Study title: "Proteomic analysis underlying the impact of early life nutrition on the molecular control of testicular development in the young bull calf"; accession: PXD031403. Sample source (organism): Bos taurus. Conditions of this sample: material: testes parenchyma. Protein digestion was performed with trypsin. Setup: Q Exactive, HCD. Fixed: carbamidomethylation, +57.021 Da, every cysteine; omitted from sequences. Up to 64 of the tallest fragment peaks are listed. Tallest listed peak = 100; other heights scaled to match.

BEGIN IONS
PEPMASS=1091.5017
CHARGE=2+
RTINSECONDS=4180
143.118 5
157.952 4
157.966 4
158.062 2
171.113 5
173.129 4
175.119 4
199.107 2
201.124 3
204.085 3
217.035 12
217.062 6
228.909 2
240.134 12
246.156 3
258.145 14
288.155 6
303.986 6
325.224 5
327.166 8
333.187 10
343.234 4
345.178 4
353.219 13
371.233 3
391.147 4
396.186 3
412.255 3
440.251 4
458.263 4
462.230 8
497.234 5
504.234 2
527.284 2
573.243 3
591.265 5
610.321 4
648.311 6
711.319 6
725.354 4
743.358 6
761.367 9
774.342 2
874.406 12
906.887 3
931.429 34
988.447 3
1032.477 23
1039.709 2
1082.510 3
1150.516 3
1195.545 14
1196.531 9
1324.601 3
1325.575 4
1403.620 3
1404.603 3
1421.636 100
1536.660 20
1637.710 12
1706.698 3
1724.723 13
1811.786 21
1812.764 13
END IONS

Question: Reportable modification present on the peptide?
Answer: No modifications to list.

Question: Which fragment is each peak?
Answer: 143.118 a(2) | 171.113 b(2) | 173.129 internal IS-CO | 175.119 y(1) | 201.124 internal IS | 240.134 b(3)-H2O | 246.156 y(2) | 258.145 b(3) | 288.155 internal SIS | 333.187 y(3) | 343.234 a(4) | 353.219 b(4)-H2O | 371.233 b(4) | 391.147 internal SSTD | 440.251 b(5)-H2O | 458.263 b(5) | 462.230 y(4) | 527.284 b(6)-H2O | 648.311 y(5) | 711.319 y(12)²⁺ | 743.358 b(8)-H2O | 761.367 b(8) | 874.406 y(7) | 931.429 y(8) | 1032.477 y(9) | 1082.510 prec-H2O²⁺ | 1150.516 b(11) | 1195.545 y(10) | 1324.601 y(11) | 1403.620 y(12)-H2O | 1404.603 y(12)-NH3 | 1421.636 y(12) | 1536.660 y(13) | 1637.710 y(14) | 1724.723 y(15) | 1811.786 y(16)

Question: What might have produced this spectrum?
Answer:
1. GISISSTDPEYTGPEWESAR (0.99)

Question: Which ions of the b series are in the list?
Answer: b2, b3, b4, b5, b8 and b11.

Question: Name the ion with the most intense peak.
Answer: For m/z 1421.636, the assignment is y(12): the last 12 residues (PEYTGPEWESAR), charge 1+.

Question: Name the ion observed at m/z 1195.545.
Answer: Ion y(10) is the peak at m/z 1195.545: the last 10 residues (YTGPEWESAR), charge 1+.

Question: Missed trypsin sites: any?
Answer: Count: 0.